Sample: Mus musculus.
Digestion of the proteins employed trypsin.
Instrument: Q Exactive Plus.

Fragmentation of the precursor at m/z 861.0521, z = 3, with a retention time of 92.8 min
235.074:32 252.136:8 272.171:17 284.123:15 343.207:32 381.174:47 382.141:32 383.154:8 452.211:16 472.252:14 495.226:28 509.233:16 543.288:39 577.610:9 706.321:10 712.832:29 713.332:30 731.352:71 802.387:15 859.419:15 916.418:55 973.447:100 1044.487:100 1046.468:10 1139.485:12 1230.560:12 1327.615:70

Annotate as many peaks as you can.
b2 = 235.074, int GPP = 252.136, y2 = 272.171, int PGE = 284.123, y3 = 343.207, int PPGE = 381.174, b3 = 382.141, int PPGEA = 452.211, y4 = 472.252, b4 = 495.226, int PPGEAG = 509.233, y5 = 543.288, b6-CH4SO = 706.321, y16++ = 712.832, y7-H2O = 713.332, y7 = 731.352, y8 = 802.387, y9 = 859.419, y10 = 916.418, y11 = 973.447, y12 = 1044.487, b11-H2O = 1139.485, y14 = 1230.560, y15 = 1327.615

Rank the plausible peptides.
SM(ox)FLQM(ox)GTTAGPPGEAGGGAGMAEAPR
ID confidence: secure
Other candidates: none in contention

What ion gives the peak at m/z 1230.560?
Identity of m/z 1230.560: y14 - the last 14 residues (GEAGGGAGMAEAPR), charge 1+.

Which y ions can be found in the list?
y2, y3, y4, y5, y7, y8, y9, y10, y11, y12, y14, y15 and y16.

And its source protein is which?
Neurabin-2 (Ppp1r9b, Q6R891), residues 59 to 85.